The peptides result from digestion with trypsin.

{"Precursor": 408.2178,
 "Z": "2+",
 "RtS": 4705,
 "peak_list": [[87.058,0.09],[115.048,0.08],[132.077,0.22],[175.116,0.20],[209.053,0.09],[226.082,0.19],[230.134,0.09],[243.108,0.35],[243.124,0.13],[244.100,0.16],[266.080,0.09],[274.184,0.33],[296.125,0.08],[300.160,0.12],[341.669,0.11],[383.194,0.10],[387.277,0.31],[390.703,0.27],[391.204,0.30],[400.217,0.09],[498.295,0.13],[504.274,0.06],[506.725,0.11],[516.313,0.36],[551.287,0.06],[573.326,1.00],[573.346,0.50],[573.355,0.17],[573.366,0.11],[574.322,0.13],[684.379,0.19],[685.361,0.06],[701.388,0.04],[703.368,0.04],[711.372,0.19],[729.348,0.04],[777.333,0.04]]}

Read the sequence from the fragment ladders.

With a charge of 2+, the precursor at m/z 408.2178 amounts to 814.421 Da as a neutral molecule.

In the y series, reading runs from the C-terminus and begins at water plus a proton (19.018):
y1 175.116: +156.098 = R
y2 274.184: +99.068 = V
y3 387.277: +113.093 = L/I
y4 516.313: +129.036 = E
y5 573.326: +57.013 = G
y6 701.388: +128.062 = Q
How far from the last y ion to MH+? 114.04 = N

The matched sequence, NQGEIVR, has a theoretical mass of 814.430 Da. The steps do not tell L from I, so the letters chosen there are not shown by the ladders.

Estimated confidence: 0.99
Ion assignments: 175.116 (y(1)) | 226.082 (b(2)-NH3) | 243.108 (b(2)) | 274.184 (y(2)) | 387.277 (y(3)) | 498.295 (y(4)-H2O) | 516.313 (y(4)) | 573.326 (y(5)) | 684.379 (y(6)-NH3) | 701.388 (y(6))